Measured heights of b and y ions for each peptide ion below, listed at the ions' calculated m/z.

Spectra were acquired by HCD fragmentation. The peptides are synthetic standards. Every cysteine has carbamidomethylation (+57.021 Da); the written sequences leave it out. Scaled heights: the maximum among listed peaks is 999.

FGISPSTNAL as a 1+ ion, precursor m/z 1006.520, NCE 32
203.139 / 14 (y2) | 205.097 / 45 (b2) | 317.182 / 48 (y3) | 318.181 / 61 (b3) | 405.213 / 124 (b4) | 418.230 / 62 (y4) | 502.266 / 42 (b5) | 505.262 / 22 (y5) |
589.298 / 34 (b6) | 602.314 / 999 (y6) | 689.346 / 185 (y7) | 690.346 / 45 (b7) | 804.389 / 33 (b8) | 875.426 / 92 (b9)

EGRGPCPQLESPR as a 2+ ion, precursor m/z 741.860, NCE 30
175.119 / 165 (y1) | 272.172 / 57 (y2) | 343.172 / 262 (b3) | 359.204 / 496 (y3) | 400.194 / 48 (b4) | 488.246 / 67 (y4) | 677.338 / 999 (y12++) | 826.442 / 298 (y7) |
882.389 / 48 (b8) | 1083.525 / 165 (y9) | 1124.515 / 395 (b10) | 1140.547 / 281 (y10) | 1211.547 / 109 (b11)

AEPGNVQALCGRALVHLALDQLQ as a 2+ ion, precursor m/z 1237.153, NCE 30
147.076 / 180 (y1) | 201.087 / 139 (b2) | 260.160 / 149 (y2) | 298.140 / 139 (b3) | 388.219 / 112 (y3) | 568.273 / 328 (b6) | 687.367 / 227 (y6) | 767.368 / 302 (b8) |
800.451 / 175 (y7) | 837.431 / 619 (b16++) | 880.452 / 534 (b9) | 893.973 / 450 (b17++) | 929.491 / 641 (b18++) | 937.510 / 580 (y8) | 986.033 / 185 (b19++) | 1043.547 / 663 (b20++) |
1107.576 / 672 (b21++) | 1137.113 / 999 (y21++) | 1164.118 / 401 (b22++) | 1433.822 / 123 (y13) | 1437.727 / 213 (b14) | 1536.795 / 452 (b15) | 1593.853 / 209 (y14) | 1673.854 / 193 (b16) |
1777.974 / 168 (y16) | 1786.938 / 113 (b17)

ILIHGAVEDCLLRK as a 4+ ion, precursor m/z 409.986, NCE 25
147.113 / 59 (y1) | 227.175 / 83 (b2) | 345.210 / 156 (y5++) | 402.723 / 55 (y6++) | 416.298 / 118 (y3) | 433.228 / 896 (y11+++) | 467.245 / 71 (y7++) | 470.922 / 546 (y12+++) |
508.617 / 999 (y13+++) | 516.779 / 59 (y8++) | 529.382 / 60 (y4) | 552.298 / 49 (y9++) | 580.808 / 425 (y10++) | 649.338 / 450 (y11++) | 689.413 / 47 (y5)

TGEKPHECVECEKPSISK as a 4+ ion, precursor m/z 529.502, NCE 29
147.113 / 294 (y1) | 159.076 / 245 (b2) | 234.145 / 195 (y2) | 266.160 / 274 (y5++) | 288.119 / 92 (b3) | 325.666 / 143 (b6++) | 390.188 / 74 (b7++) | 470.203 / 111 (b8++) |
474.745 / 160 (y8++) | 519.737 / 77 (b9++) | 531.314 / 909 (y5) | 539.266 / 84 (y9++) | 567.264 / 250 (y14+++) | 584.259 / 271 (b10++) | 588.800 / 111 (y10++) | 590.259 / 93 (b15+++) |
609.962 / 299 (y15+++) | 627.954 / 171 (b16+++) | 650.326 / 170 (b6) | 652.977 / 440 (y16+++) | 656.965 / 245 (b17+++) | 664.274 / 202 (b11++) | 668.815 / 198 (y11++) | 671.984 / 999 (y17+++) |
728.795 / 379 (b12++) | 733.337 / 200 (y12++) | 792.843 / 87 (b13++) | 850.393 / 164 (y14++)